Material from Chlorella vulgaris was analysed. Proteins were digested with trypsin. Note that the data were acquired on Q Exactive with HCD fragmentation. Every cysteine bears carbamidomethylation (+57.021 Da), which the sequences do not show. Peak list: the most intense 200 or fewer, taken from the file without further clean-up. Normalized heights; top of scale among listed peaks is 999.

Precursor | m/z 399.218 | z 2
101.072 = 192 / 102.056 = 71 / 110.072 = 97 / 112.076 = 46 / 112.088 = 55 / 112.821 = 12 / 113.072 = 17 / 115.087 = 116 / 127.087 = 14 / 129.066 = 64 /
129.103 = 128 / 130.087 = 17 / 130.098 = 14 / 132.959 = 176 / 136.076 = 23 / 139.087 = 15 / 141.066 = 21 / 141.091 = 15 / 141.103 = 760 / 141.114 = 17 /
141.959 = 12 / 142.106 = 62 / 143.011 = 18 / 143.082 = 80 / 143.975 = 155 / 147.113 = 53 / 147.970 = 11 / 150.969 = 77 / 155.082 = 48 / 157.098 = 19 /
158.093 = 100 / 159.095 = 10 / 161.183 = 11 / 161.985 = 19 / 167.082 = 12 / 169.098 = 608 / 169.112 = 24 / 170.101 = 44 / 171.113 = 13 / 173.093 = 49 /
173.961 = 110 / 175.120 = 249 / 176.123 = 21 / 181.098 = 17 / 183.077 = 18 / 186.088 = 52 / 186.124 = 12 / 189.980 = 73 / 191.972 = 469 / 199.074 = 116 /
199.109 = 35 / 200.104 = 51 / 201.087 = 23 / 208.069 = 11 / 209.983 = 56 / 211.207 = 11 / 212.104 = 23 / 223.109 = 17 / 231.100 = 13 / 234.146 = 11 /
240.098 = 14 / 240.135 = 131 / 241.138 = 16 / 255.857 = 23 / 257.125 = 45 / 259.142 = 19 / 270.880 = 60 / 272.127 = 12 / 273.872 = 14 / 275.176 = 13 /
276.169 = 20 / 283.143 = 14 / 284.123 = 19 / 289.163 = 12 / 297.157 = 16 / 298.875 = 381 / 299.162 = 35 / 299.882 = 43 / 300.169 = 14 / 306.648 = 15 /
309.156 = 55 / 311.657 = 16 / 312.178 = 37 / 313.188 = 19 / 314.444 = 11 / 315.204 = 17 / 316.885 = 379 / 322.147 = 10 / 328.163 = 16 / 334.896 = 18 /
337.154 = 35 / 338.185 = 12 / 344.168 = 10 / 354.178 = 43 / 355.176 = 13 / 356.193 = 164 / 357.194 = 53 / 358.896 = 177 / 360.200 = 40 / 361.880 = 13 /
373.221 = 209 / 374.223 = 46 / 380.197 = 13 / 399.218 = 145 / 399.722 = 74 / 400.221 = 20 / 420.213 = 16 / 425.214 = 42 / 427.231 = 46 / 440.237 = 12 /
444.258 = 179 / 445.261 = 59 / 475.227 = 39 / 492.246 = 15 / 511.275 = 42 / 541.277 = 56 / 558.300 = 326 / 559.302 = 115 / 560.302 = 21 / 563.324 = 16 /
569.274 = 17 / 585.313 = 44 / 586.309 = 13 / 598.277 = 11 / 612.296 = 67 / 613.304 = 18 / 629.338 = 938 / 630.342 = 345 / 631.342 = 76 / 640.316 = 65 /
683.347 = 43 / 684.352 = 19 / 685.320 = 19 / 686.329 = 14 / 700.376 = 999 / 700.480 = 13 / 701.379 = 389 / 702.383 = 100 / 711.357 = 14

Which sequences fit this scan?
PAANAPTR
Reliability: confident, 99%

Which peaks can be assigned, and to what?
112.088 (imm(R-17)) | 115.087 (int(AA-28)) | 141.103 (a(2)) | 142.106 (a(2)+i) | 143.082 (int(AA)) | 158.093 (y(1)-17) | 159.095 (y(1)-17+i) | 169.098 (b(2)) | 170.101 (b(2)+i) | 171.113 (int(PT-28)) | 175.120 (y(1)) | 176.123 (y(1)+i) | 181.098 (int(PT-18)) | 186.088 (int(AN)) | 199.109 (int(PT)) | 240.135 (b(3)) | 241.138 (b(3)+i) | 257.125 (int(AAN)) | 259.142 (y(2)-17) | 276.169 (y(2)) | 283.143 (int(NAP)) | 328.163 (int(AANA)) | 337.154 (b(4)-17) | 354.178 (b(4)) | 356.193 (y(3)-17) | 357.194 (y(3)-17+i) | 373.221 (y(3)) | 374.223 (y(3)+i) | 399.218 (precursor^2) | 399.722 (precursor^2+i) | 400.221 (precursor^2+2i) | 425.214 (b(5)) | 427.231 (y(4)-17) | 444.258 (y(4)) | 445.261 (y(4)+i) | 541.277 (y(5)-17) | 558.300 (y(5)) | 559.302 (y(5)+i) | 560.302 (y(5)+2i) | 629.338 (y(6)) | 630.342 (y(6)+i) | 631.342 (y(6)+2i) | 683.347 (y(7)-17) | 684.352 (y(7)-17+i) | 700.376 (y(7)) | 701.379 (y(7)+i) | 702.383 (y(7)+2i)

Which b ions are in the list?
b2, b3, b4 and b5.

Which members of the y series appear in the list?
y1, y2, y3, y4, y5, y6 and y7.

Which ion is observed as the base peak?
The m/z 700.376 peak is y(7), meaning the last 7 residues (AANAPTR), charge 1+.